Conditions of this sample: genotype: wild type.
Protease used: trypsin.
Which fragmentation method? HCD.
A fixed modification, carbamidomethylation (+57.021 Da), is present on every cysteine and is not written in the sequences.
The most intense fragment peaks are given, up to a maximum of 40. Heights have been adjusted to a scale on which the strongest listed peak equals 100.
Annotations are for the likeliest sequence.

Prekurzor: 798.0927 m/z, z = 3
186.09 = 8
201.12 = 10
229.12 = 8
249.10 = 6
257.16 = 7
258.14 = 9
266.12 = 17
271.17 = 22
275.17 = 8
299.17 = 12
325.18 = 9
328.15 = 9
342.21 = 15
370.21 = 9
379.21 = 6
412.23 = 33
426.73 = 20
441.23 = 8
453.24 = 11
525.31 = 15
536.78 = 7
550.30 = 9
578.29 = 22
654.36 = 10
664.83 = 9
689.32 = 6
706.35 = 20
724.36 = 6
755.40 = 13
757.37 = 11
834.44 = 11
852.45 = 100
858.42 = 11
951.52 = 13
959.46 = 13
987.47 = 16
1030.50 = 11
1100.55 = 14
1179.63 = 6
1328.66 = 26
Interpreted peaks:
b3 186.09
internal-DI-CO 201.12
internal-DI 229.12
y2-H2O 257.16
y2-NH3 258.14
internal-HQ 266.12
a4 271.17
y2 275.17
b4 299.17
internal-PTE 328.15
a5 342.21
b5 370.21
internal-IHQ 379.21
y3 412.23
y7^2 426.73
internal-PTEI 441.23
b6-H2O 453.24
y4 525.31
internal-PTEIH 578.29
y5 654.36
b14^2 664.83
internal-PTEIHQ 706.35
y6 755.40
y7-H2O 834.44
y7 852.45
y8 951.52
b11 987.47
b12 1100.55
y10 1179.63
b14 1328.66
Proposed peptides:
1. AGGLATTGDKDILDIVPTEIHQK [high]
Mods: none
Precursor error: -3.5 ppm
Matched intensity: 84%
Cleavages seen: 14 of 22
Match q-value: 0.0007